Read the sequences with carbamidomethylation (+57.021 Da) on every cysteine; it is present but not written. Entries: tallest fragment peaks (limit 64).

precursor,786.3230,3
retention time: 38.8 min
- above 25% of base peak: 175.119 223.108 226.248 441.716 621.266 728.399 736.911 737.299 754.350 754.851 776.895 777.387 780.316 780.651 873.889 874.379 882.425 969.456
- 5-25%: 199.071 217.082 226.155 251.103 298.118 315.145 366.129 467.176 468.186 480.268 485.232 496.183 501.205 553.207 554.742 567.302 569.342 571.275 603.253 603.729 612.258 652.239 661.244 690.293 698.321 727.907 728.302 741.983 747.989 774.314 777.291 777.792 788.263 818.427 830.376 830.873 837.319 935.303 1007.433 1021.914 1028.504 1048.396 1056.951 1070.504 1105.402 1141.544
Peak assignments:
- 175.12: y1+
- 480.27: y4+
- 567.30: y5+
- 882.43: y8+
- 441.72: y8++
- 969.46: y9+
- 485.23: y9++
- 1070.50: y10+
- 1141.54: y11+
- 571.28: y11++
- 830.38: y16++
- 873.89: y17++
- 1021.91: y19++
- 315.15: b2+
- 818.43: y8-CH4SO+
- 298.12: b2-NH3+
- 780.32: precursor-H2O+++
- 780.65: precursor-NH3+++
- 830.87: y16++ iso1
Candidates, best first:
* QWS[+79.9663]ESSNSTEATSPAM[+15.9949]SPAHR - highly likely, 90%
* QWSES[+79.9663]SNSTEATSPAM[+15.9949]SPAHR - less likely, 5%
The site of the modification is ambiguous.
Monoisotopic mass: 2355.9427 Da
Mass error: +1.9 ppm
Intensity explained: 34%
Cleavages seen: 10 of 20
Measured neutral mass: 2355.947 Da

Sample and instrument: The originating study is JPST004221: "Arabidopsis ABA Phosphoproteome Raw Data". Biological source: Arabidopsis thaliana. Recorded for this sample: strain: Col-0; genotype: wild type; material: root; treatment: abscisic acid (ABA); dose: 50 µM; time: 0 min; extract: phosphopeptide enrichment (HAMMOC). The proteins underwent trypsin digestion. Instrument: Q Exactive; fragmentation: HCD.